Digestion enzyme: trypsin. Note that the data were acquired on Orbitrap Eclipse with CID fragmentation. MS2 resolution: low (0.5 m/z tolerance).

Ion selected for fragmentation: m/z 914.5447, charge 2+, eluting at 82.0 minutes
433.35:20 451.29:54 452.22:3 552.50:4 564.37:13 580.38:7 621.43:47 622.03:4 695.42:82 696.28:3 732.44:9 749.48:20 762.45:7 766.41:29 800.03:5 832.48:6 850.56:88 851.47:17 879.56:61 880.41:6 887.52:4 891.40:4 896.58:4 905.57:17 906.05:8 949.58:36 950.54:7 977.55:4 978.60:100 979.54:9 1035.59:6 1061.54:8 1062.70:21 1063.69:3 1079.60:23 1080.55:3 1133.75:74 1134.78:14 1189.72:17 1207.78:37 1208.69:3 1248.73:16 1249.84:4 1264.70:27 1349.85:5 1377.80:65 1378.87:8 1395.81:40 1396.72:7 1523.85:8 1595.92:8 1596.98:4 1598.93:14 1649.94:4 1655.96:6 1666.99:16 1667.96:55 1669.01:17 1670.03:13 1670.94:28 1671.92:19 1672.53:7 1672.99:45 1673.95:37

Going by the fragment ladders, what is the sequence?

Neutral precursor mass: 1827.075 Da, from m/z 914.5447 at charge 2+.

Take water plus a proton (19.018) as the start and read the y series from the C-terminus:
y1 451.29: +432.27 = K(+304.21)
y2 564.37: +113.08 = L/I
y3 621.43: +57.06 = G
y4 749.48: +128.05 = Q
y5 850.56: +101.08 = T
y6 949.58: +99.02 = V
y7 1062.70: +113.12 = L/I
y8 1133.75: +71.05 = A
y9 1248.73: +114.98 = D
y10 1395.81: +147.08 = F
Subtracting the last y ion from MH+: 432.27 = Q with the terminal +304.21

Take a proton (1.007) as the start and read the b series from the N-terminus:
b2 580.38: +579.37 = a gap consistent with C(+57.02) + D, or F + Q, or M(+15.99) + Q, after taking off the terminal +304.21
b3 695.42: +115.04 = D
b4 766.41: +70.99 = A
b5 879.56: +113.15 = L/I
b6 978.60: +99.04 = V
b7 1079.60: +101.00 = T
b8 1207.78: +128.18 = Q
b9 1264.70: +56.92 = G
b10 1377.80: +113.10 = L/I
From the last b ion up to MH+ less water: 432.27 = K(+304.21)

So the match is (tmtpro)-QFDALVTQGIK(tmtpro), and its mass works out to 1827.075 Da. Telling L from I takes more than these masses.

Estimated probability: 99%
Peak identities: 433.35 = b(1) or y(1)-H2O; 451.29 = y(1); 452.22 = y(1) isotope; 552.50 = a(2); 564.37 = y(2); 580.38 = b(2); 621.43 = y(3); 695.42 = b(3); 696.28 = b(3) isotope; 732.44 = y(4)-NH3; 749.48 = y(4); 766.41 = b(4); 832.48 = y(5)-H2O; 850.56 = y(5); 851.47 = y(5) isotope; 879.56 = b(5); 880.41 = b(5) isotope; 905.57 = precursor-H2O 2+; 949.58 = y(6); 978.60 = b(6); 979.54 = b(6) isotope; 1061.54 = b(7)-H2O; 1062.70 = y(7); 1063.69 = y(7) isotope; 1079.60 = b(7); 1080.55 = b(7) isotope; 1133.75 = y(8); 1134.78 = y(8) isotope; 1189.72 = b(8)-H2O; 1207.78 = b(8); 1208.69 = b(8) isotope; 1248.73 = y(9); 1249.84 = y(9) isotope; 1264.70 = b(9); 1349.85 = a(10); 1377.80 = b(10); 1395.81 = y(10); 1396.72 = y(10) isotope